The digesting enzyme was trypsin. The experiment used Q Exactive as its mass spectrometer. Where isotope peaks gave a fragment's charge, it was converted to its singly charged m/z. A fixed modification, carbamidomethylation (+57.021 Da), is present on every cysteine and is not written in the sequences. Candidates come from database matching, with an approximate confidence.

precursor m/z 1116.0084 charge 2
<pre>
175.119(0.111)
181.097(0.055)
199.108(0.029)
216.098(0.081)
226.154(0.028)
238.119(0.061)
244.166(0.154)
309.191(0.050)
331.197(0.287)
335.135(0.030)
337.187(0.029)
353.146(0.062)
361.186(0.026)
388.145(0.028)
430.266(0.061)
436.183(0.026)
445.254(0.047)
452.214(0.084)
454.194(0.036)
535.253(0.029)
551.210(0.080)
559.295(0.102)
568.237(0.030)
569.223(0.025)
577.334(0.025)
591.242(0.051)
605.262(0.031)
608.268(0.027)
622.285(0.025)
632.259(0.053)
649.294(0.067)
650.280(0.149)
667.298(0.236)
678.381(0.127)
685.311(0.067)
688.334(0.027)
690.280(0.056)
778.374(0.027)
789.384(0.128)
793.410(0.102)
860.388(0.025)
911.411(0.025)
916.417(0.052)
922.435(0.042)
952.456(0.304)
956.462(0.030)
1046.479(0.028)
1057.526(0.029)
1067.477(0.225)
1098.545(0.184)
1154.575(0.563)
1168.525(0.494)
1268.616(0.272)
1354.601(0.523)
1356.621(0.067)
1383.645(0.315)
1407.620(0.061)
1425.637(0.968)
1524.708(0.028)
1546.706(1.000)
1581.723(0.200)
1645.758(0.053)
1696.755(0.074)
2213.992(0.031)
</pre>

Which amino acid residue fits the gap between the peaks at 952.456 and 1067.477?
Subtraction gives 115.021, which matches the residue mass of aspartate (D) (115.027).

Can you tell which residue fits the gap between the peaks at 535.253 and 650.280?
Between the peaks lies a gap of 115.027, matching aspartate (D), for which the residue mass is 115.027.

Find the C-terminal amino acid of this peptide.
Arginine, R.

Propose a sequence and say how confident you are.
LGYSNDGVAWTDYTENGNVR
Reliability: confident

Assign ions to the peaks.
175.119 y1
445.254 y4
535.253 b5
559.295 y5
622.285 a6
650.280 b6
688.334 y6
690.280 b7-NH3
789.384 y7
860.388 b9-NH3
952.456 y8
1067.477 y9
1168.525 y10
1354.601 y11
1407.620 y12-H2O
1425.637 y12
1524.708 y13
1581.723 y14
1696.755 y15
Likely interfering peptide: NTDGPTVYDNPTYDTFVSPK (2+), giving b2 216.098, y2 244.166, y3 331.197, b4 388.145, y4 430.266, y5 577.334, y6 678.381, b7 685.311, y7 793.410, y9 1057.526, y10 1154.575, y11 1268.616, y12 1383.645, y13 1546.706